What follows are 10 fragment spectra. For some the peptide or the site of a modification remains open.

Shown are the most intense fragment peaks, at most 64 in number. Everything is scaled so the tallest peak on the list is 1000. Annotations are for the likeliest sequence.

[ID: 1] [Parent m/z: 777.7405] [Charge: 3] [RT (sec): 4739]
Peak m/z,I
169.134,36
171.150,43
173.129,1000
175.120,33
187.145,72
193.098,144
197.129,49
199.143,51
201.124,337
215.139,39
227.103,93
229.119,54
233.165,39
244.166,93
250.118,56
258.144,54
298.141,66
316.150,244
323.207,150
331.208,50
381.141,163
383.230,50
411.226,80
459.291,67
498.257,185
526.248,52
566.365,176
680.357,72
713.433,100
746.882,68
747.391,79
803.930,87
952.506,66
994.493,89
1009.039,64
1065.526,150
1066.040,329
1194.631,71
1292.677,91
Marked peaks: 459.291 is y4 | 994.493 is y8 | 1065.526 is y9 | 1292.677 is y11 | 746.882 is y13++ | 1066.040 is y19++ | 201.124 is b2 | 316.150 is b3 | 526.248 is b5 | 258.144 is y2-NH3 | 298.141 is b3-H2O | 411.226 is b4-H2O | 173.129 is a2 | 498.257 is a5 | 229.119 is int(LD) | 747.391 is y13++ isotope
Candidates, best first:
1. SLDLD(-18.01)SIIAEVKAQYEDIAQK	very low
2. SLD(-18.01)LDSIIAEVKAQYEDIAQK	very low

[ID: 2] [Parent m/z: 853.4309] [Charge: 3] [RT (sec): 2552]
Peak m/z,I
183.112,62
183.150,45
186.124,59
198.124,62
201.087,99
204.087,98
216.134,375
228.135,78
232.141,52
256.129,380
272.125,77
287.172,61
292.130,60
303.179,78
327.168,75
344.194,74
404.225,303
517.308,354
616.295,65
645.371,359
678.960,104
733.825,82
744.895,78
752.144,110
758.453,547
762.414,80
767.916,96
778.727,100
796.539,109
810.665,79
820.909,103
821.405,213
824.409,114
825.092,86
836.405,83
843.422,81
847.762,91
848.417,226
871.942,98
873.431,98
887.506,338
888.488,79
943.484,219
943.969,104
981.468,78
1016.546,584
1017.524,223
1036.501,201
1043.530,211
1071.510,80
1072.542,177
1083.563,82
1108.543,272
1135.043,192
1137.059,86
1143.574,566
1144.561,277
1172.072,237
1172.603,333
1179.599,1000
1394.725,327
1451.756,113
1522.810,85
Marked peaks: 232.141 is y2 | 303.179 is y3 | 404.225 is y4 | 517.308 is y5 | 645.371 is y6 | 758.453 is y7 | 887.506 is y8 | 1016.546 is y9 | 1179.599 is y10 | 1394.725 is y12 | 1522.810 is y13 | 843.422 is y14++ | 943.484 is y16++ | 1043.530 is y18++ | 1172.072 is y20++ | 216.134 is b2 | 287.172 is b3 | 873.431 is b8 | 1036.501 is b9 | 836.405 is b14++ | 198.124 is b2-H2O | 847.762 is precursor-NH3+++ | 201.087 is int(AE) | 292.130 is int(YQ) | 344.194 is int(QSK)
Candidates, best first:
1. SKAE(+57.02)AESLYQSKYEELQITAGR	low
2. (+57.02)-SKAEAESLYQSKYEELQITAGR	very low
3. SK(+57.02)AEAESLYQSKYEELQITAGR	very low

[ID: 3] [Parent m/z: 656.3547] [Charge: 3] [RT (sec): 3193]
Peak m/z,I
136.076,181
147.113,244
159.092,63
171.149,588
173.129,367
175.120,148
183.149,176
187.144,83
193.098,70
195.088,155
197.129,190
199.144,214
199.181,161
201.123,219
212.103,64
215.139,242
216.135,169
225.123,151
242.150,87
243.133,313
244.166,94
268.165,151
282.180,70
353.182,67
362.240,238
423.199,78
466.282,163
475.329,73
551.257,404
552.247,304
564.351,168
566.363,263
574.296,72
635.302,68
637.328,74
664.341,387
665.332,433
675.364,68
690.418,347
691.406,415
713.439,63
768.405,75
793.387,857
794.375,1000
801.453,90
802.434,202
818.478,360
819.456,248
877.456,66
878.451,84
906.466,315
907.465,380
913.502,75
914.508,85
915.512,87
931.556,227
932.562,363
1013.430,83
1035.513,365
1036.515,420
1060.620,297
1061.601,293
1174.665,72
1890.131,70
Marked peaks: 147.113 is y1 | 362.240 is y3 | 475.329 is y4 | 691.406 is y6 | 819.456 is y7 | 1061.601 is y9 | 1174.665 is y10 | 195.088 is b2 | 551.257 is b5 | 664.341 is b6 | 793.387 is b7 | 906.466 is b8 | 1035.513 is b9 | 801.453 is y7-H2O | 802.434 is y7-NH3 | 1036.515 is b9 isotope
Candidates, best first:
1. HGVQELEIELQSQ(+0.98)LSKK	low
2. HGVQ(+0.98)ELEIELQSQLSKK	very low
3. HGVQELEIELQSQLSKK via the M+1 peak	very low
Taxon: Homo sapiens

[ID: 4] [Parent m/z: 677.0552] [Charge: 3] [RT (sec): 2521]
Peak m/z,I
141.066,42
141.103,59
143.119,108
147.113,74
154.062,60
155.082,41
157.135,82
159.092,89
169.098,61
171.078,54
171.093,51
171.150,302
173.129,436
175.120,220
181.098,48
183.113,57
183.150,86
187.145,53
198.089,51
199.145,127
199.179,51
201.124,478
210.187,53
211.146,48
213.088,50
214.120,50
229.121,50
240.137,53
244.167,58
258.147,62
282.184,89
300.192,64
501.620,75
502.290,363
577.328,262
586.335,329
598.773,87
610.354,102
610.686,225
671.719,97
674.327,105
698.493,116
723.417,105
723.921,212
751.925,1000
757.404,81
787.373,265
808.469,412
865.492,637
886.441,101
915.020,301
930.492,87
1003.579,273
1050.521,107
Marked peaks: 175.120 is y1 | 723.417 is y15++ | 751.925 is y16++ | 808.469 is y17++ | 865.492 is y18++ | 577.328 is y18+++ | 915.020 is y19++ | 610.354 is y19+++ | 201.124 is b2 | 300.192 is b3 | 183.113 is b2-H2O | 282.184 is b3-H2O | 173.129 is a2 | 214.120 is int(VN) | 240.137 is int(SVA-H2O) | 258.147 is int(SVA)
Candidates, best first:
1. SLVNLGGSKSISISVAR(+14.02)GGGR	very low
2. SLVNLGGSK(+14.02)SISISVARGGGR	very low

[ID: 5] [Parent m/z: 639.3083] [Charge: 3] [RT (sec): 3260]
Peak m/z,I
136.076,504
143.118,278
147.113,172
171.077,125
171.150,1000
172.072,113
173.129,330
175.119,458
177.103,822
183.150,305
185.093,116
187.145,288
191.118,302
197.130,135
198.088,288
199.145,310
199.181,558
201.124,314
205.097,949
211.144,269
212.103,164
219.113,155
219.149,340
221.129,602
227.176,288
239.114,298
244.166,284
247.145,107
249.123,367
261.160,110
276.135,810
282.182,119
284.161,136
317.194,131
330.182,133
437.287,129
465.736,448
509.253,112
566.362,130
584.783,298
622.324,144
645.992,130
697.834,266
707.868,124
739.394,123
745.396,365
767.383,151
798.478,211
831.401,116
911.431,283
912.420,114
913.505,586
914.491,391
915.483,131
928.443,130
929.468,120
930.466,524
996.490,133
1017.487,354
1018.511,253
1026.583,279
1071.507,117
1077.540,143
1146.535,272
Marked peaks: 175.119 is y1 | 317.194 is y3 | 930.466 is y9 | 465.736 is y9++ | 509.253 is y10++ | 1146.535 is y11 | 697.834 is y13++ | 205.097 is b2 | 276.135 is b3 | 177.103 is a2
Candidates, best first:
1. GFAFVTFESP(+15.99)ADAKDAAR	very low

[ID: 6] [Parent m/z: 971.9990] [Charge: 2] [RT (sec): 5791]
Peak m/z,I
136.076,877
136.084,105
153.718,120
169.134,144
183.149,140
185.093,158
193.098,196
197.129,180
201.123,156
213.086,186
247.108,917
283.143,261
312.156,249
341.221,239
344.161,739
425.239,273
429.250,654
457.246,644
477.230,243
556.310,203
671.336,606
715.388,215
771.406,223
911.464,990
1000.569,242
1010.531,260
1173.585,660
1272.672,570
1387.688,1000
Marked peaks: 911.464 is y7 | 1010.531 is y8 | 1173.585 is y9 | 1272.672 is y10 | 1387.688 is y11 | 247.108 is b2 | 344.161 is b3 | 457.246 is b4 | 556.310 is b5 | 671.336 is b6 | 429.250 is a4 | 169.134 is int(VP-CO) | 197.129 is int(VP) | 425.239 is int(PIVD) | 136.076 is imm Y
Candidates, best first:
1. (+26.02)-YGPIVDVYVPLDFYTR	high
Calculated mass: 1941.9877 Da; Precursor error: -2.2 ppm; Matched intensity: 76%; Taxon: Homo sapiens

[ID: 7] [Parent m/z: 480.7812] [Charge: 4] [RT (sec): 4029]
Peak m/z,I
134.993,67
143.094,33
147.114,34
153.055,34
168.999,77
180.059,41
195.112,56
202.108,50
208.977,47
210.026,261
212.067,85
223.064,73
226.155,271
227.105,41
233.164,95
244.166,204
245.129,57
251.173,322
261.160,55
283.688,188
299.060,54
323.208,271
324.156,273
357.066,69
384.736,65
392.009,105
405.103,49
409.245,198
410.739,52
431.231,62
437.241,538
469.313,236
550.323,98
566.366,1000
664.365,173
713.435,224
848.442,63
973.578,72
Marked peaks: 147.114 is y1 | 244.166 is y2 | 469.313 is y4 | 566.366 is y5 | 283.688 is y5++ | 713.435 is y6 | 973.578 is y8 | 195.112 is b2 | 324.156 is b3 | 437.241 is b4 | 550.323 is b5 | 664.365 is b7 | 848.442 is b9 | 226.155 is y2-H2O | 409.245 is a4 | 227.105 is int(PE) | 233.164 is int(FI-CO) | 245.129 is int(FP) | 261.160 is int(FI) | 323.208 is int(PPK) | 431.231 is int(PSVF)
Candidates, best first:
1. PPELLGGPSVFIFPPKPK	very high
Calculated mass: 1919.0921 Da; Precursor error: +1.9 ppm; Matched intensity: 74%

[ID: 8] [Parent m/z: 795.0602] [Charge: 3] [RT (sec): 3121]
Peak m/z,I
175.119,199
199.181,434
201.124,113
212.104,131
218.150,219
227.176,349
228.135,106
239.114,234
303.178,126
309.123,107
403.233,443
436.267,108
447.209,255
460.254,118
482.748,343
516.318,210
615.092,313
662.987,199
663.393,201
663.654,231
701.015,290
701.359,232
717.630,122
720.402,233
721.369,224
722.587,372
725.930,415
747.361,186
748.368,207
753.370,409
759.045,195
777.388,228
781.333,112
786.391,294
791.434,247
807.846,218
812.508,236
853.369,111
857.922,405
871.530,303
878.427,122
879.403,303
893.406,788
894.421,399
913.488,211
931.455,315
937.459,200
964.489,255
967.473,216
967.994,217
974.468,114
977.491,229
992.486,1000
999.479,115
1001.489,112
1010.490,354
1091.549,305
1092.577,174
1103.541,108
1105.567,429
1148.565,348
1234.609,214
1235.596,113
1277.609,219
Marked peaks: 175.119 is y1 | 403.233 is y3 | 992.486 is y8 | 1105.567 is y9 | 1091.549 is b8 | 1277.609 is b9 | 753.370 is b11++ | 974.468 is y8-H2O | 701.359 is y11-H2O++
Candidates, best first:
1. QLFC(+57.02)WIDKWIDLTMEDIR via the M+1 peak	low

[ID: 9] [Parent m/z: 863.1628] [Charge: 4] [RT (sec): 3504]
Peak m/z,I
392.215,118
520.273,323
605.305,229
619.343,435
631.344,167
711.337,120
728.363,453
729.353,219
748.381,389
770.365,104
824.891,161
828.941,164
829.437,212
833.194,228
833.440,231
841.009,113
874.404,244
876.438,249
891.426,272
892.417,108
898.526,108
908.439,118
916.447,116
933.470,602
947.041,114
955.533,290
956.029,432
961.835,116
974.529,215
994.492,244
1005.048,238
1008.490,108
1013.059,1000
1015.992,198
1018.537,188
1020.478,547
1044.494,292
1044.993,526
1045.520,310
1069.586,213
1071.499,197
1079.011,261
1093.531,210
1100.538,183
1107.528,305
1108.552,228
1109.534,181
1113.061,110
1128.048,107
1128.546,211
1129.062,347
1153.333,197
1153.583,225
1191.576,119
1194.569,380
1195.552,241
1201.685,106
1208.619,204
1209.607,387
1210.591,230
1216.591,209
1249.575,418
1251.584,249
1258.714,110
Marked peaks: 392.215 is y4 | 520.273 is y5 | 619.343 is y6 | 748.381 is y7 | 876.438 is y8 | 933.470 is y9 | 1107.528 is y11 | 1194.569 is y12 | 1044.494 is y19++ | 728.363 is b6 | 891.426 is b7 | 1020.478 is b8 | 1249.575 is b10 | 1079.011 is b17++ | 1128.546 is b18++ | 916.447 is y9-NH3 | 711.337 is b6-NH3 | 874.404 is b7-NH3 | 908.439 is b15-H2O++ | 1044.993 is y19++ isotope
Candidates, best first:
1. KDIENQYETQITQIEH(+57.02)EVSSSGQEVQSSAK	very low
2. KDIENQYETQITQIE(+57.02)HEVSSSGQEVQSSAK	very low
3. KDIENQYETQITQIEHE(+57.02)VSSSGQEVQSSAK	very low

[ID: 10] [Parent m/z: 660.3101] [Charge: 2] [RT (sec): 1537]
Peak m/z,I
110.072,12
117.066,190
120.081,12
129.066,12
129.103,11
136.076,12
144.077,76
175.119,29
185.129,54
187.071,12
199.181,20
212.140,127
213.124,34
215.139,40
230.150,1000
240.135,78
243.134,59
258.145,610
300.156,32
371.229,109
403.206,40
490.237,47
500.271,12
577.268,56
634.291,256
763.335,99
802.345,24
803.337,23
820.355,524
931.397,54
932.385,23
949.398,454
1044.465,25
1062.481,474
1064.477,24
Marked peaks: 175.119 is y1 | 403.206 is y5 | 490.237 is y6 | 577.268 is y7 | 634.291 is y8 | 763.335 is y9 | 820.355 is y10 | 949.398 is y11 | 1062.481 is y12 | 258.145 is b2 | 371.229 is b3 | 500.271 is b4 | 802.345 is y10-H2O | 1044.465 is y12-H2O | 240.135 is b2-H2O | 117.066 is a1 | 230.150 is a2 | 187.071 is int(EG) | 215.139 is int(LE-CO) | 243.134 is int(LE) | 300.156 is int(LEG)
Candidates, best first:
1. (+57.02)-SLLEGEGSSGGGGR	moderate

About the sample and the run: The biological material was derived from Homo sapiens. Experimental condition: strain: THP-1; material: nuclear lysate; treatment: anti-QKI5 immunoprecipitation. Proteins were cut into peptides with trypsin. The mass spectrometer used was Q Exactive, with HCD as the fragmentation method.